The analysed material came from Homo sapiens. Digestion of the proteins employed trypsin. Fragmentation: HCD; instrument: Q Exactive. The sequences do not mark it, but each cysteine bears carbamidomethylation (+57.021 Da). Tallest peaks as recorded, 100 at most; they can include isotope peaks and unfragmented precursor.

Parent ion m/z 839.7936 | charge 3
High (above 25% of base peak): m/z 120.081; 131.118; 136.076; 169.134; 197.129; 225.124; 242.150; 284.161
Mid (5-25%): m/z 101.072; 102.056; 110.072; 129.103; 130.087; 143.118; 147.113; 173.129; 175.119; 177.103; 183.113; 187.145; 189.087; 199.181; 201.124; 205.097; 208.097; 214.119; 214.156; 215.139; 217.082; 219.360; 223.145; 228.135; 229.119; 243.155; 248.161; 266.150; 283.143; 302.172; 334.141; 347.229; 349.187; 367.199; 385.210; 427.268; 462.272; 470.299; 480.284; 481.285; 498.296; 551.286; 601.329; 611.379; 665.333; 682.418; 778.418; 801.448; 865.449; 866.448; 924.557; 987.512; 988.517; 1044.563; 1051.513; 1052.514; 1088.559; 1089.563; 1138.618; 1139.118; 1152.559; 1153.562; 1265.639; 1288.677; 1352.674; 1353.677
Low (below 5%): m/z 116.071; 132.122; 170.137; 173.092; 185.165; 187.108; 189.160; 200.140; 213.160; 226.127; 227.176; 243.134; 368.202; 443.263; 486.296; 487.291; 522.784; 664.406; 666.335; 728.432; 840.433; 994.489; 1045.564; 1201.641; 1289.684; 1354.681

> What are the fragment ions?
101.07 → imm. Q
102.06 → imm. E
116.07 → y2-NH3^2
129.10 → y1-H2O
130.09 → y1-NH3
147.11 → y1
214.16 → a2
225.12 → b2-NH3
226.13 → b2-NH3 iso1
242.15 → b2
243.16 → b2 iso1
248.16 → y2
266.15 → internal PVS-H2O
284.16 → internal PVS
302.17 → internal STI
347.23 → y3
385.21 → internal PVST
427.27 → internal LAK(+114.04)
443.26 → internal K(+114.04)SL
487.29 → y5-CH4SO
498.30 → internal PVSTI
551.29 → y5
601.33 → y6-CH4SO
611.38 → internal PVSTIL
665.33 → y6
666.34 → y6 iso1
778.42 → y7
801.45 → y8-CH4SO
865.45 → y8
866.45 → y8 iso1
987.51 → y10-CH4SO
988.52 → y10-CH4SO iso1
994.49 → y9
1051.51 → y10
1052.51 → y10 iso1
1088.56 → y11-CH4SO
1089.56 → y11-CH4SO iso1
1138.62 → y21^2
1139.12 → y21^2 iso1
1152.56 → y11
1153.56 → y11 iso1
1201.64 → y12-CH4SO
1265.64 → y12
1288.68 → y13-CH4SO
1289.68 → y13-CH4SO iso1
1352.67 → y13
1353.68 → y13 iso1
1354.68 → y13 iso2

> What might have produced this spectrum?
LQPVSTILAK(+114.04)SLTGESLNGM(+15.99)VTK
Conf.: 0.99

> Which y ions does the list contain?
y1, y2, y3, y5, y6, y7, y8, y9, y10, y11, y12, y13 and y21.